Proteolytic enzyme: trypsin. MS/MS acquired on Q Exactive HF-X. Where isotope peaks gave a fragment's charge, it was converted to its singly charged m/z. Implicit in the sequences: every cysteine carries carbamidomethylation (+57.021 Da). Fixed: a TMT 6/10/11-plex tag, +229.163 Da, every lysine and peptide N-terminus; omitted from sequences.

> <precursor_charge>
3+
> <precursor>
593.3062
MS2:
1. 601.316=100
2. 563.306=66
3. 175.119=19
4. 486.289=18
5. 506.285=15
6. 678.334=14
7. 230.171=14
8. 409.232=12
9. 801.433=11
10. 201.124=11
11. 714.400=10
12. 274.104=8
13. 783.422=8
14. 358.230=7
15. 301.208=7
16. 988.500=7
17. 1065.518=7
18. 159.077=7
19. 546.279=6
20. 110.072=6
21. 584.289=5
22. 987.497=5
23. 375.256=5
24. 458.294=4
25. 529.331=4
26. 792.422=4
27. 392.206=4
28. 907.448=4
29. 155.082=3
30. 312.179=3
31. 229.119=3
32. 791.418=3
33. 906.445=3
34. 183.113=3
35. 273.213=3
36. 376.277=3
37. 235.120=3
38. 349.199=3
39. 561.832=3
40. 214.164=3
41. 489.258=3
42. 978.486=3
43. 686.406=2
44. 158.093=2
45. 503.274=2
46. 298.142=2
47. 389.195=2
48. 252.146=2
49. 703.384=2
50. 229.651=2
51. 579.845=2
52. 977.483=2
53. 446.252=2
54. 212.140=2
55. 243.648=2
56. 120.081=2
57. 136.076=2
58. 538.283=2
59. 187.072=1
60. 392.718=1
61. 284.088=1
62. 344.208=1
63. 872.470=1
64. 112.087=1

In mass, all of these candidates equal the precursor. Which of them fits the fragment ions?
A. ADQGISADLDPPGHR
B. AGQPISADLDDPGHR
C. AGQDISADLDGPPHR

C, namely AGQDISADLDGPPHR. For the b and y ions, the match counts are 13 for A, 5 for B and 17 for C.

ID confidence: 0.99
Peak annotations:
| m/z | ion |
|---|---|
| 110.072 | imm H |
| 112.087 | imm R-17 |
| 155.082 | GP internal |
| 158.093 | y1-17 |
| 159.077 | SA internal |
| 175.119 | y1 |
| 183.113 | IS-18 internal |
| 187.072 | AD internal |
| 201.124 | IS internal |
| 229.119 | DI internal |
| 230.171 | cleaved tag |
| 235.120 | PH internal |
| 273.213 | a1 |
| 274.104 | SAD internal |
| 301.208 | b1 |
| 312.179 | y2 |
| 358.230 | b2 |
| 389.195 | GPPH internal |
| 392.206 | y3-17 |
| 409.232 | y3 |
| 458.294 | a3 |
| 486.289 | b3 |
| 489.258 | y4-17 |
| 506.285 | y4 |
| 546.279 | y5-17 |
| 563.306 | y5 |
| 584.289 | b4-17 |
| 601.316 | b4 |
| 678.334 | y6 |
| 686.406 | a5 |
| 714.400 | b5 |
| 783.422 | b6-18 |
| 791.418 | y7 |
| 801.433 | b6 |
| 872.470 | b7 |
| 906.445 | y8 |
| 977.483 | y9 |
| 987.497 | b8 |